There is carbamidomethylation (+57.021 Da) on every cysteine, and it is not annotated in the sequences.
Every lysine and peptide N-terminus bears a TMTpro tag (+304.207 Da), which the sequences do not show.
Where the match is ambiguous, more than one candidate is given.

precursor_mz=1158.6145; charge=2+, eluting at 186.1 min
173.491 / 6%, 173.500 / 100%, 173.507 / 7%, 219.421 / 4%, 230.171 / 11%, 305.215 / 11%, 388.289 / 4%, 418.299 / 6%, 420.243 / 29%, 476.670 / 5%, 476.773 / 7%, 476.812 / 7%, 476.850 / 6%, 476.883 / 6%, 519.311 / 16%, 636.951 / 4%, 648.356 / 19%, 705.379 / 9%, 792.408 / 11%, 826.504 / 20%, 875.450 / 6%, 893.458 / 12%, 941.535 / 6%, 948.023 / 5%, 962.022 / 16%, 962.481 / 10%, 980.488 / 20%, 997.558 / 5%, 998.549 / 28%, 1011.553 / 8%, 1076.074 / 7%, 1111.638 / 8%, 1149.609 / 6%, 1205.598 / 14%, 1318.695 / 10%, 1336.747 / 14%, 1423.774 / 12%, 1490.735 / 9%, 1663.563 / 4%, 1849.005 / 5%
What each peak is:
ion	m/z
y4	826.504
y5	941.535
y6	998.549
y7	1111.638
y9	1336.747
y10	1423.774
b1	420.243
b2	519.311
b3	648.356
b4	705.379
b5	792.408
b6	893.458
b7	980.488
b9	1205.598
b10	1318.695
b12	1490.735
b13²⁺	962.022
b14²⁺	1011.553
b15²⁺	1076.074
b6-H2O	875.450
b7-H2O	962.481
prec-H2O²⁺	1149.609
tag ion	305.215
Candidate sequences:
* DVEGSTSPQIGDKVEF (prob. 0.99)
Modifications: only the fixed ones; Theoretical neutral mass: 2315.2142 Da; Precursor error: +0.1 ppm; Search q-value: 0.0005; From protein: Cold shock domain-containing protein E1 (Csde1, Q91W50); Protein positions: 476-491; Protein's organism: Mus musculus; Specificity: one end was not made by the enzyme; Order not shown by the fragments: P8-Q9

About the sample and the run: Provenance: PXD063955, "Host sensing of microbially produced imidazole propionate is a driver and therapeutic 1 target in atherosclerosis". organism=Mus musculus. The protease used was trypsin. MS instrument: Orbitrap Fusion | fragmentation: HCD.